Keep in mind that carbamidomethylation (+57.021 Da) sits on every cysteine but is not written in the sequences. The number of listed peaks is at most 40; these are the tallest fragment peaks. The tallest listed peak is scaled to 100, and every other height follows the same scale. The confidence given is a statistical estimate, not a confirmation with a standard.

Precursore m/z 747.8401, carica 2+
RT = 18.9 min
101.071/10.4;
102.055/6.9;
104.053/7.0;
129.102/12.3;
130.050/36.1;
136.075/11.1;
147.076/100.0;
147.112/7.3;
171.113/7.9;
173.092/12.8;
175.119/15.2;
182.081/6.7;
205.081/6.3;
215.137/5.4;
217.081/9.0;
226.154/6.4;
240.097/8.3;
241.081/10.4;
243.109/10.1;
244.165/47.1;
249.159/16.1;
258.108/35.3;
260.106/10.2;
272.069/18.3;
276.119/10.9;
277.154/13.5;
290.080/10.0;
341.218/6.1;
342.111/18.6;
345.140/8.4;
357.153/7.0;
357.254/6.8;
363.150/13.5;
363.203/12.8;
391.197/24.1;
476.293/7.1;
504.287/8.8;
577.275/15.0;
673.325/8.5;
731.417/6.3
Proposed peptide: VAMQSAEASGSLSEQ (confidence 0.70)
Annotation:
m/z 101.071: imm. Q
m/z 102.055: imm. E
m/z 104.053: imm. M
m/z 130.050: y1-NH3+
m/z 147.076: y1+
m/z 171.113: b2+
m/z 258.108: y2-H2O+
m/z 276.119: y2+
m/z 345.140: y3-H2O+
m/z 363.150: y3+

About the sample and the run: The sample originates from Arabidopsis thaliana. Conditions of this sample: material: anthers; time: flower stage 12-15; genotype: wild type; extract: anti-FLAG immunoprecipitation. Digestion was done with trypsin. Fragment spectra were generated by HCD and measured on LTQ.